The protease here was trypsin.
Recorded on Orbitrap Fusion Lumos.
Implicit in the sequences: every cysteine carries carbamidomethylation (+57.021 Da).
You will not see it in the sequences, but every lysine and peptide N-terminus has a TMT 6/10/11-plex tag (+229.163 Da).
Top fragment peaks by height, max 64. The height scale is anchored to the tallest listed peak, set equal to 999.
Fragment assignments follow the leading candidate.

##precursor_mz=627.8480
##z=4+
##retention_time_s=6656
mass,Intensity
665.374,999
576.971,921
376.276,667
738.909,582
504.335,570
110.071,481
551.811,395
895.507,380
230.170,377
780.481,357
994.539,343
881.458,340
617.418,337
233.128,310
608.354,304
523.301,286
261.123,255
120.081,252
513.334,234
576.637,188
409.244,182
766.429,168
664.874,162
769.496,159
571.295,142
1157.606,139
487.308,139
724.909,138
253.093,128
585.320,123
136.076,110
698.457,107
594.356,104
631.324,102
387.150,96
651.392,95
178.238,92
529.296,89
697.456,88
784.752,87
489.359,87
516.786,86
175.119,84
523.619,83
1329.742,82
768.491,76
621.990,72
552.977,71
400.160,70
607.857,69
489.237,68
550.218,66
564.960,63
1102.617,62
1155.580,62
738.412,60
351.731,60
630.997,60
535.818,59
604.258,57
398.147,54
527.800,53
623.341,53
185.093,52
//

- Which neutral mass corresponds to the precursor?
  By the relation M = (m/z − 1.00728) × 4, M is 2507.363 Da.

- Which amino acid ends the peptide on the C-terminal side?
  Lysine, symbol K.

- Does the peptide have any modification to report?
  No, none.

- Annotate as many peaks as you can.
  m/z 376.28: y1 +K
m/z 504.34: y2 +Q
m/z 617.42: y3 +L
m/z 780.48: y4 +Y
m/z 895.51: y5 +D
m/z 516.79: y6^2 +H
m/z 351.73: b2^2 +KD
m/z 409.24: b3^2 +D
m/z 523.30: b5^2 +LD
m/z 1102.62: b6 +G
m/z 551.81: b6^2
m/z 608.35: b7^2 +I
m/z 1329.74: b8 +N
m/z 665.37: b8^2
m/z 738.91: b9^2 +F
m/z 576.97: b11^3 +HD
m/z 631.32: b12^3 +Y
m/z 487.31: y2-NH3
m/z 623.34: prec-H2O^4
m/z 253.09: internal-HD
m/z 400.16: internal-FHD
m/z 110.07: immonium H
m/z 120.08: immonium F
m/z 136.08: immonium Y
m/z 230.17: cleaved tag

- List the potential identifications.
  1. KDDLDGINFHDYLQK | 99%

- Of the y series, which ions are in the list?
  y1, y2, y3, y4, y5 and y6.

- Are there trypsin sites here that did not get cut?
  1 missed: after K1.

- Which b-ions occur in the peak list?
  b2, b3, b5, b6, b7, b8, b9, b11 and b12.